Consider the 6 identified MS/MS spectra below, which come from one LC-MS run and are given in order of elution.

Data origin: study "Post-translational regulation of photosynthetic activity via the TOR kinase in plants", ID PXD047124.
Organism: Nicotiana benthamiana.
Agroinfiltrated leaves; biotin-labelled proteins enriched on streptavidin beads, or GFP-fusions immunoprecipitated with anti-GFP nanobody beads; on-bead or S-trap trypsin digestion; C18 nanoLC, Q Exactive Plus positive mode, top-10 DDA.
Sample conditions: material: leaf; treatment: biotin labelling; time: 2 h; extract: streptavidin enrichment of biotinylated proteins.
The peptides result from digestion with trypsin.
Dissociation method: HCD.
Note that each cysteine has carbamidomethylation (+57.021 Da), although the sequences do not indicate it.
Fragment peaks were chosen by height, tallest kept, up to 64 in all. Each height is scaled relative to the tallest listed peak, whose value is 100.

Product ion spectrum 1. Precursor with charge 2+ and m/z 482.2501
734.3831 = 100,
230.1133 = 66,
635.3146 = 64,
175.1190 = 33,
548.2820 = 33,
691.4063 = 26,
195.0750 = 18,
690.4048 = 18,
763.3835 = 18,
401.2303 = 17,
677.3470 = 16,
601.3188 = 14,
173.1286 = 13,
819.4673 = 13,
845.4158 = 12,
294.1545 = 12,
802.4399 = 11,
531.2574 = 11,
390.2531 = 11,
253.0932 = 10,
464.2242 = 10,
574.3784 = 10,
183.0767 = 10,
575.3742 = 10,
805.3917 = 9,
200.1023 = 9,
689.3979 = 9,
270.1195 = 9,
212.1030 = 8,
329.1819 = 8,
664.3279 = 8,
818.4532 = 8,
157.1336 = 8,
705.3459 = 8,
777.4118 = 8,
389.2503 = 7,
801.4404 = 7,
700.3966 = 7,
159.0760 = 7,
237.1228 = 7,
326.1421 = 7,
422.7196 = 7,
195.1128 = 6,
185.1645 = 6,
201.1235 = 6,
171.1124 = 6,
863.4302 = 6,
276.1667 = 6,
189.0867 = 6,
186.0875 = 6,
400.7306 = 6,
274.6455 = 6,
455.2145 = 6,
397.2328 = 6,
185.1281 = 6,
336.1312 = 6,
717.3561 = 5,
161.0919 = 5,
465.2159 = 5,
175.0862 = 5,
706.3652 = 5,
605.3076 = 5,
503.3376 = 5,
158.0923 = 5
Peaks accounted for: 175.12 y1+ +R; 548.28 y4+ +PFE; 274.65 y4++; 635.31 y5+ +S; 734.38 y6+ +V; 230.11 b2+ +TQ; 329.18 b3+ +V; 158.09 y1-NH3+; 531.26 y4-NH3+; 717.36 y6-NH3+; 845.42 y7-NH3+; 422.72 y7-H2O++; 212.10 b2-H2O+
Peptide call: TQVSPFER
Match confidence: 95%

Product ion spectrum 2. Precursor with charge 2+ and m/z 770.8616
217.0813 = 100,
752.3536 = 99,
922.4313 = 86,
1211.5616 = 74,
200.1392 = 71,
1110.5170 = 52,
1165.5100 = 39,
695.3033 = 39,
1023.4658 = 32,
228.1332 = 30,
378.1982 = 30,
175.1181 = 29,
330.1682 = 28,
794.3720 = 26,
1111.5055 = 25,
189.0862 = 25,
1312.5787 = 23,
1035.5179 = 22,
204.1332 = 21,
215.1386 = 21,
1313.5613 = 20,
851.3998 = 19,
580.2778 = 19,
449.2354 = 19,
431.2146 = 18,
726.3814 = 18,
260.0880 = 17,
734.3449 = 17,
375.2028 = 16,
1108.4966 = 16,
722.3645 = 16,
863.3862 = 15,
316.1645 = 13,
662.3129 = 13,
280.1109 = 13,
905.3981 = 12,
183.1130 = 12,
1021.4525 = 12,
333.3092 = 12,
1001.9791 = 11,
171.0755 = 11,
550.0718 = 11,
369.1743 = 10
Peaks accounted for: 204.13 y2+ +GK; 378.20 y4+ +SS; 449.24 y5+ +A; 580.28 y6+ +M; 695.30 y7+ +D; 794.37 y8+ +V; 922.43 y9+ +Q; 1023.47 y10+ +T; 1110.52 y11+ +S; 1211.56 y12+ +T; 217.08 b2+ +SE; 330.17 b3+ +I; 431.21 b4+ +T; 905.40 y9-NH3+; 189.09 a2+; 200.14 QV-CO internal; 215.14 IT internal; 228.13 QV internal
Peptide call: SEITSTQVDMASSGK
Match confidence: 99%

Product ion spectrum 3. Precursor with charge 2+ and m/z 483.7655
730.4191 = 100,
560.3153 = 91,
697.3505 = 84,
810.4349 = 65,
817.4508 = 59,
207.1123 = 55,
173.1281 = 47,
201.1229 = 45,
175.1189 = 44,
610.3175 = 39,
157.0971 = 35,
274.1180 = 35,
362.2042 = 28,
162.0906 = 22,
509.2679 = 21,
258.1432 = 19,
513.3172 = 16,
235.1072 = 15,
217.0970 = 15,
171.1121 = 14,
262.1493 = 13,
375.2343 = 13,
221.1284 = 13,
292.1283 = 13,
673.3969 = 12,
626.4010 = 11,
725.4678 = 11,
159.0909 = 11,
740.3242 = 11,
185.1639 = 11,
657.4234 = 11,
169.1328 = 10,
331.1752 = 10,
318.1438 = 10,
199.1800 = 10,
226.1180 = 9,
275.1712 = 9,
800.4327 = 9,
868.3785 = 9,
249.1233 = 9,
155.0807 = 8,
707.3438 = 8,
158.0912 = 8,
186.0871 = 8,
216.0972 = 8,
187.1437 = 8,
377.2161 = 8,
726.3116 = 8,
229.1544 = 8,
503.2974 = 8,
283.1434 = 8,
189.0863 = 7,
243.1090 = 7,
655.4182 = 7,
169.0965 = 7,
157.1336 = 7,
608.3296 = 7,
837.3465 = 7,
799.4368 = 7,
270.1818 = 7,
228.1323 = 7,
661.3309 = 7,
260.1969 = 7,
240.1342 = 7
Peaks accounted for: 275.17 y2+ +QK; 362.20 y3+ +S; 509.27 y4+ +F; 610.32 y5+ +T; 697.35 y6+ +S; 810.43 y7+ +L; 157.10 b2+ +GV; 270.18 b3+ +L; 258.14 y2-NH3+
Peptide call: GVLSTFSQK
Match confidence: 99%

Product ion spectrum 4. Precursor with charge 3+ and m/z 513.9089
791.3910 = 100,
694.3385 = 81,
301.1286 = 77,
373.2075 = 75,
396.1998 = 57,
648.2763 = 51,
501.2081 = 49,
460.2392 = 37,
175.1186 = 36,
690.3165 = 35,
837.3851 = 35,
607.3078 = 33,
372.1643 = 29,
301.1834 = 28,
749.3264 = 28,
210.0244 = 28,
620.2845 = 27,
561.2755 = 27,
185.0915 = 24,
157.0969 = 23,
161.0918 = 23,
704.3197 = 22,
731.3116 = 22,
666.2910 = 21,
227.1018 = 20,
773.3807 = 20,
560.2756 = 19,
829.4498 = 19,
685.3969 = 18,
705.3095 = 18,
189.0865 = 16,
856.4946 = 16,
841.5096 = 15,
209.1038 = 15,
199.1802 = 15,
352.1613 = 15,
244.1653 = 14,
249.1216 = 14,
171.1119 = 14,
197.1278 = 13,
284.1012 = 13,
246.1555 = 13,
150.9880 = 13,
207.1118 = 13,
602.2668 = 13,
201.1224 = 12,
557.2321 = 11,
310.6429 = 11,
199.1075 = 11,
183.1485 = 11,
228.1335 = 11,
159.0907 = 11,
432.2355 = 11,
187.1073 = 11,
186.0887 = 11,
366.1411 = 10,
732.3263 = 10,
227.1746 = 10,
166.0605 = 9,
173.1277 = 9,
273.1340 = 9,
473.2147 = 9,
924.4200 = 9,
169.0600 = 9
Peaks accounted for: 373.21 y3+ +PEK; 187.11 y3++; 460.24 y4+ +S; 607.31 y5+ +F; 694.34 y6+ +S; 791.39 y7+ +P; 396.20 y7++; 301.13 b2+ +YH; 372.16 b3+ +A; 501.21 b4+ +E; 648.28 b5+ +F; 749.33 b6+ +T; 773.38 y7-H2O+; 731.31 b6-H2O+; 273.13 a2+; 473.21 a4+; 620.28 a5+; 157.10 PS-CO internal; 171.11 TP-CO internal; 185.09 PS internal; 199.11 TP internal; 209.10 HA internal; 227.10 PE internal; 249.12 FT internal
Peptide call: YHAEFTPSFSPEK
Match confidence: 99%

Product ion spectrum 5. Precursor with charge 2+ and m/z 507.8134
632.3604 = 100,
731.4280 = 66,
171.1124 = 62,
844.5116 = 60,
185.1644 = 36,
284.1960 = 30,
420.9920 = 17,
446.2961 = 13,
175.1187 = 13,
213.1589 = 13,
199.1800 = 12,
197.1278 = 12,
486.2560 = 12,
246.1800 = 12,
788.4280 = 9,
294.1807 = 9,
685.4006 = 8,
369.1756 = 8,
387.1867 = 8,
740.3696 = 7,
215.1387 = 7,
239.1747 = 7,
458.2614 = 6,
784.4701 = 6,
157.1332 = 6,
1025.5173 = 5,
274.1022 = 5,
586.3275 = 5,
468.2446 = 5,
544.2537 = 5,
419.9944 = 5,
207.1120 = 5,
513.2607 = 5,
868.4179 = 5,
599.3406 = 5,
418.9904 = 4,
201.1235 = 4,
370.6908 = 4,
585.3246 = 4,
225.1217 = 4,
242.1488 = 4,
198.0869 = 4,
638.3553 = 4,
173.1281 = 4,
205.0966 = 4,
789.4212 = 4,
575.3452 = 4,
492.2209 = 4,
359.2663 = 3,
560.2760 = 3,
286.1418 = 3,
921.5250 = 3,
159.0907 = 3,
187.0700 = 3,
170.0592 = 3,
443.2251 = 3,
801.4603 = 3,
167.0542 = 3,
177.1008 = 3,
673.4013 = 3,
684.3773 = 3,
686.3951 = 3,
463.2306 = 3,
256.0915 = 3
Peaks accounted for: 246.18 y2+ +VK; 359.27 y3+ +L; 446.30 y4+ +S; 632.36 y6+ +GE; 731.43 y7+ +V; 844.51 y8+ +L; 171.11 b2+ +AV; 284.20 b3+ +L; 638.36 b7-H2O+; 173.13 SL-CO internal; 185.16 VL-CO internal; 187.07 GE internal; 201.12 SL internal; 213.16 VL internal; 256.09 GES-H2O internal; 274.10 GES internal; 387.19 GESL internal
Peptide call: AVLVGESLVK
Match confidence: 99%

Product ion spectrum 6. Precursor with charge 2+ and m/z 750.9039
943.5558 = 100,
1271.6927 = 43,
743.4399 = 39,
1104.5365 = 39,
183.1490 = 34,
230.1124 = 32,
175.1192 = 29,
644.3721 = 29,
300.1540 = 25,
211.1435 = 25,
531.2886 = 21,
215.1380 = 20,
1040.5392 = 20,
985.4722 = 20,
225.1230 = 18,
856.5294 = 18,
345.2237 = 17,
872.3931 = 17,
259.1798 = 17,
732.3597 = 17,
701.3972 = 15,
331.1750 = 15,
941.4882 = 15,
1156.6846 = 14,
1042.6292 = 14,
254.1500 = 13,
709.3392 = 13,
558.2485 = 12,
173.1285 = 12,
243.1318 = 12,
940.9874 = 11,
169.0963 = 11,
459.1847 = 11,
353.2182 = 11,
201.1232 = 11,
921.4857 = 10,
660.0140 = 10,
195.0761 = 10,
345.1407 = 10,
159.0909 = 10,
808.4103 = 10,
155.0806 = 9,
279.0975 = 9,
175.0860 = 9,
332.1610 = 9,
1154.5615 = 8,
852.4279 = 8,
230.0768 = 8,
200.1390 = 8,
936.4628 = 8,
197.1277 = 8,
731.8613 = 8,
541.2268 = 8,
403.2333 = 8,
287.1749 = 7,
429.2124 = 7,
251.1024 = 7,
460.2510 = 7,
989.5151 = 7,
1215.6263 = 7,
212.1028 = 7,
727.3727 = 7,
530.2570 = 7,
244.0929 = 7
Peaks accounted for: 175.12 y1+ +R; 345.22 y3+ +LG; 460.25 y4+ +D; 531.29 y5+ +A; 644.37 y6+ +I; 743.44 y7+ +V; 856.53 y8+ +I; 943.56 y9+ +S; 1042.63 y10+ +V; 1271.69 y12+ +DN; 230.11 b2+ +TQ; 345.14 b3+ +D; 459.18 b4+ +N; 558.25 b5+ +V; 212.10 b2-H2O+; 541.23 b5-NH3+; 530.26 a5+; 173.13 SI-CO internal; 201.12 SI internal; 230.08 DN internal; 244.09 QD internal; 300.15 IAD internal
Peptide call: TQDNVSIVIADLGR
Match confidence: 99%